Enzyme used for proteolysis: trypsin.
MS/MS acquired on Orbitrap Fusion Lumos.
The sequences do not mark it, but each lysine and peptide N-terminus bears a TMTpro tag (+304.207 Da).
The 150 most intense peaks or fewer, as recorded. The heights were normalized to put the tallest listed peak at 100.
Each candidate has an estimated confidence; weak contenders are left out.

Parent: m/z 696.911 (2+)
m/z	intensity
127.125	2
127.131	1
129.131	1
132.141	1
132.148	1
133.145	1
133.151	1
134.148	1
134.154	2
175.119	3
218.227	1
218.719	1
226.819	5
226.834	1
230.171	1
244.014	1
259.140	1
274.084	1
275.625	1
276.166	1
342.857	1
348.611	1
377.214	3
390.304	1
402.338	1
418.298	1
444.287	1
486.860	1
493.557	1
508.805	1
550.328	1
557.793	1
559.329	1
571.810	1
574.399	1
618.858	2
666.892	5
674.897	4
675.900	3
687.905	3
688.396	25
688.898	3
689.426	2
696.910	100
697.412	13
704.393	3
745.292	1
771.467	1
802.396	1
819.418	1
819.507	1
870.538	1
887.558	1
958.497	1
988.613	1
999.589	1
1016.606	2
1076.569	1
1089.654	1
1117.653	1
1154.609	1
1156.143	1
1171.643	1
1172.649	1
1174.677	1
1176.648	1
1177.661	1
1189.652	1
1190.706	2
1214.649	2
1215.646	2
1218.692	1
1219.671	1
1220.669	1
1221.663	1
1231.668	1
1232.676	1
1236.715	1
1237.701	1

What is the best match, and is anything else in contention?
IRDVVETTR (0.99)

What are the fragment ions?
127.125 reporter | 127.131 reporter | 129.131 reporter | 132.141 reporter | 132.148 reporter | 133.145 reporter | 133.151 reporter | 134.148 reporter | 134.154 reporter | 175.119 y1 | 259.140 y2-NH3 | 276.166 y2 | 377.214 y3 | 390.304 a1 | 418.298 b1 | 444.287 b5++ | 508.805 b6++ | 550.328 b7-H2O++ | 559.329 b7++ | 574.399 b2 | 687.905 precursor-H2O++ | 688.396 precursor-NH3++ | 688.898 precursor-NH3++ M+1 | 689.426 b3 | 696.910 precursor++ | 697.412 precursor++ M+1 | 704.393 y6 | 771.467 b4-NH3 | 802.396 y7-NH3 | 819.418 y7 | 870.538 b5-NH3 | 887.558 b5 | 958.497 y8-NH3 | 988.613 a6 | 1016.606 b6 | 1089.654 a7 | 1117.653 b7 | 1190.706 a8 | 1218.692 b8

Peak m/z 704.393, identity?
The peak at m/z 704.393 is assigned to y6, which represents the last 6 residues (VVETTR), charge 1+.